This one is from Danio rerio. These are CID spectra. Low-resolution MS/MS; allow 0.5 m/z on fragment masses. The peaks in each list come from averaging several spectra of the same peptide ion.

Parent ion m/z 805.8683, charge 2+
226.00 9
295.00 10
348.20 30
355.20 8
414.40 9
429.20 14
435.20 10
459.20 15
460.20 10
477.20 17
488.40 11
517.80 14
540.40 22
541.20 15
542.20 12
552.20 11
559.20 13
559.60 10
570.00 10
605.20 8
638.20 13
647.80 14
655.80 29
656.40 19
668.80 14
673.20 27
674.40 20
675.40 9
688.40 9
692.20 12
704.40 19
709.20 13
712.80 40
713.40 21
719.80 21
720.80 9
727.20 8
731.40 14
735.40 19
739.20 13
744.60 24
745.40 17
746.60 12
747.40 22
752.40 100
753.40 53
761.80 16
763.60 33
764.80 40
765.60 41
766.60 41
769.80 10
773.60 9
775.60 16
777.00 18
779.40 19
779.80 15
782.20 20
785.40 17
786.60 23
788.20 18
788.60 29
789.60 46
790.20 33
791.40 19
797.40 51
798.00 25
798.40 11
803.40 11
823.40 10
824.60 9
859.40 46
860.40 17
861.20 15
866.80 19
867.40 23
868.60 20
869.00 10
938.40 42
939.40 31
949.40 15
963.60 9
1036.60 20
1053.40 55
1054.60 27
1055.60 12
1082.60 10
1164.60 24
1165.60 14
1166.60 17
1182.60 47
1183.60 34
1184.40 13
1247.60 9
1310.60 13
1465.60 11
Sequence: SVNKEDADFQESNK
Match confidence: 0.99
Modified residues: none; Calculated mass: 1609.7220 Da; Intensity explained: 34%; Backbone bonds with an ion: 10 of 13
Ion assignments: 348.20 [y3], 477.20 [y4], 605.20 [y5], 752.40 [y6], 867.40 [y7], 938.40 [y8], 1053.40 [y9], 1182.60 [y10], 1310.60 [y11], 655.80 [y11(2+)], 712.80 [y12(2+)], 429.20 [b4], 673.20 [b6], 859.40 [b8], 459.20 [y4-H2O], 727.20 [b7-NH3], 753.40 [y6 M+1], 860.40 [b8 M+1], 939.40 [y8 M+1], 1054.60 [y9 M+1], 1183.60 [y10 M+1]